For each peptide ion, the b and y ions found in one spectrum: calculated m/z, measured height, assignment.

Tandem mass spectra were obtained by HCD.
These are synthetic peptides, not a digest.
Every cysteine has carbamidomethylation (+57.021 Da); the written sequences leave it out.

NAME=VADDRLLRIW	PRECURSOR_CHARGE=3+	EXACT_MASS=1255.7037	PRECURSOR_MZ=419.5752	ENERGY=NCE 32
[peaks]
[171.113,30] (b2)
[205.097,80] (y1)
[318.181,30] (y2)
[428.779,230] (y6^2)
[474.282,30] (y3)
[486.293,999] (y7^2)
[543.806,330] (y8^2)
[579.325,929] (y9^2)
[587.366,60] (y4)
[700.450,90] (y5)
$$$$

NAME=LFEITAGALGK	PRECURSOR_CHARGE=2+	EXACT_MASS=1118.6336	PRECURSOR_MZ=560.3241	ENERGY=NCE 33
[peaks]
[147.113,50] (y1)
[204.134,200] (y2)
[261.160,699] (b2)
[309.184,20] (y7^2)
[317.218,260] (y3)
[388.255,100] (y4)
[390.202,370] (b3)
[445.277,340] (y5)
[503.286,10] (b4)
[516.314,340] (y6)
[617.362,909] (y7)
[730.446,649] (y8)
[803.430,10] (b8)
[859.488,999] (y9)
[1006.557,230] (y10)
$$$$

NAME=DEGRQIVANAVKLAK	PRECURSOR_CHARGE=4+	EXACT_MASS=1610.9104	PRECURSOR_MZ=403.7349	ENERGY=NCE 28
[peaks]
[147.113,846] (y1)
[218.150,235] (y2)
[245.077,329] (b2)
[279.702,71] (y5^2)
[293.633,106] (b5^2)
[315.221,129] (y6^2)
[331.234,329] (y3)
[350.175,82] (b6^2)
[372.242,353] (y7^2)
[407.761,811] (y8^2)
[456.621,999] (y13^3)
[457.295,999] (y9^2)
[458.199,118] (b4)
[459.329,470] (y4)
[499.635,435] (y14^3)
[513.837,129] (y10^2)
[558.397,411] (y5)
[586.258,400] (b5)
[629.434,376] (y6)
[699.342,200] (b6)
[743.477,517] (y7)
[814.515,411] (y8)
$$$$

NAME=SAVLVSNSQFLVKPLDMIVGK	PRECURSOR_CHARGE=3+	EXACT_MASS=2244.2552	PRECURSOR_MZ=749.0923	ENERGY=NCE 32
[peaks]
[147.113,100] (y1)
[159.076,360] (b2)
[204.134,310] (y2)
[258.145,999] (b3)
[303.203,250] (y3)
[371.229,350] (b4)
[416.287,40] (y4)
[436.749,20] (y8^2)
[470.297,40] (b5)
[500.797,20] (y9^2)
[547.327,110] (y5)
[557.329,30] (b6)
[606.873,10] (y11^2)
[662.354,30] (y6)
[680.407,40] (y12^2)
[735.919,20] (b14^2)
[744.436,40] (y13^2)
[787.952,100] (y14^2)
[844.974,120] (y15^2)
[872.491,360] (y8)
[888.490,629] (y16^2)
[938.024,420] (y17^2)
[994.566,240] (y18^2)
[1000.586,220] (y9)
[1044.100,30] (y19^2)
[1099.654,120] (y10)
[1212.738,100] (y11)
[1359.807,70] (y12)
$$$$

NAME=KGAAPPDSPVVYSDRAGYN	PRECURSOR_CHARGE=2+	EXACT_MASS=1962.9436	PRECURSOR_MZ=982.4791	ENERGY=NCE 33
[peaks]
[133.061,20] (y1)
[186.124,20] (b2)
[257.161,120] (b3)
[296.124,10] (y2)
[328.198,639] (b4)
[425.251,100] (b5)
[580.284,170] (y5)
[620.801,20] (y11^2)
[637.330,140] (b7)
[695.311,20] (y6)
[724.362,60] (b8)
[770.357,50] (y14^2)
[782.343,70] (y7)
[818.884,999] (y15^2)
[854.402,10] (y16^2)
[916.452,20] (b18^2)
[920.484,20] (b10)
[945.406,120] (y8)
[1019.552,20] (b11)
[1044.474,60] (y9)
[1143.543,20] (y10)
[1240.596,120] (y11)
[1327.628,100] (y12)
[1442.655,10] (y13)
$$$$

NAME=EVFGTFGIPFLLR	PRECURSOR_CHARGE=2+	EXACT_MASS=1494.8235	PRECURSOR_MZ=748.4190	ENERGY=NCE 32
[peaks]
[175.119,170] (y1)
[229.118,250] (b2)
[288.203,60] (y2)
[376.187,30] (b3)
[401.287,40] (y3)
[433.208,20] (b4)
[534.256,10] (b5)
[548.355,30] (y4)
[645.408,999] (y5)
[758.492,110] (y6)
[815.514,559] (y7)
[962.582,400] (y8)
[1063.630,140] (y9)
[1120.651,310] (y10)
[1267.720,190] (y11)
$$$$

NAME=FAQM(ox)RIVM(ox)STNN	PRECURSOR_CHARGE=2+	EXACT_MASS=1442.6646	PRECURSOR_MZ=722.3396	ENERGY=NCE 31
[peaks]
[133.061,220] (y1)
[219.113,210] (b2)
[247.104,579] (y2)
[431.734,290] (b7^2)
[435.183,210] (y4)
[505.252,619] (b8^2)
[582.219,160] (y5)
[650.308,290] (b5)
[763.392,340] (b6)
[862.460,999] (b7)
[1009.496,789] (b8)
[1197.575,220] (b10)
$$$$